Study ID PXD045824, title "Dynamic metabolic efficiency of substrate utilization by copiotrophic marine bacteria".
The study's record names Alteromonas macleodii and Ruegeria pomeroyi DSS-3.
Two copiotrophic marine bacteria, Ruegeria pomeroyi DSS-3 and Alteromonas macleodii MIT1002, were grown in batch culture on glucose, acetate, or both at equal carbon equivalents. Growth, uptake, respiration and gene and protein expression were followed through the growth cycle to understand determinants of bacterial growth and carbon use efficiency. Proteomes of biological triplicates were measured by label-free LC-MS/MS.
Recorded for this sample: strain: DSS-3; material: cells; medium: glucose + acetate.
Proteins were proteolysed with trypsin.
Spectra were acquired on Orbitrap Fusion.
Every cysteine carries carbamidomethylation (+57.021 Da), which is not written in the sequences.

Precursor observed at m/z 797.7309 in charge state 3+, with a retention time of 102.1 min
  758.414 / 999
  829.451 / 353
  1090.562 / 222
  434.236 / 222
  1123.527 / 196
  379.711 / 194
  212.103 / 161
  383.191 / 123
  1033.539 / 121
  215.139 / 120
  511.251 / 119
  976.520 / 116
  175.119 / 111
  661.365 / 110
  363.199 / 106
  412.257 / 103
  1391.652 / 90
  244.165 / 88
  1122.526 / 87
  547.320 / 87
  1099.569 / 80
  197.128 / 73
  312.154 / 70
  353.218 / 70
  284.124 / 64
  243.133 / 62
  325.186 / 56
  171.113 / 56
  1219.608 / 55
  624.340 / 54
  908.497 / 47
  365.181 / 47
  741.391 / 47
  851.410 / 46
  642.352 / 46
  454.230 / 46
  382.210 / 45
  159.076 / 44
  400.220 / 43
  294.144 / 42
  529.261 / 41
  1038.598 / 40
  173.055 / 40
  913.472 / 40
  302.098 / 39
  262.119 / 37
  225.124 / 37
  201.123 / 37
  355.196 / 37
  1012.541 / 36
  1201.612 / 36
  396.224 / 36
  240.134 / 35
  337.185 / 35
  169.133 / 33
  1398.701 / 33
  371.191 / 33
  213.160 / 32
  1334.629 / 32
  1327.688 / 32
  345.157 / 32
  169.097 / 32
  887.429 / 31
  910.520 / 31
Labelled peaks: 159.076 -> internal SA; 169.097 -> internal AP; 171.113 -> internal GL; 173.055 -> internal GD; 175.119 -> y1; 201.123 -> internal LS; 212.103 -> internal PN; 215.139 -> a2; 225.124 -> b2-H2O; 243.133 -> b2; 262.119 -> internal GGF; 302.098 -> internal GDE; 312.154 -> b3-H2O; 325.186 -> internal PNI; 363.199 -> y3; 379.711 -> y7²⁺; 383.191 -> b4-H2O; 396.224 -> internal APNI; 434.236 -> y4; 454.230 -> b5-H2O; 511.251 -> b6-H2O; 529.261 -> b6; 547.320 -> y5; 624.340 -> b7-H2O; 642.352 -> b7; 661.365 -> y6; 741.391 -> y7-NH3; 758.414 -> y7; 829.451 -> y8; 976.520 -> y9; 1033.539 -> y10; 1090.562 -> y11; 1219.608 -> y12; 1334.629 -> y13; 1391.652 -> y14
Peptide matches:
* ELSAAGLSTGIGDEGGFAPNIASTR | 99%
Mods: none | Intensity explained: 73% | Organism: Ruegeria pomeroyi | Order taken from the database: E1-L2, S3-G6, S8-I11, S23-T24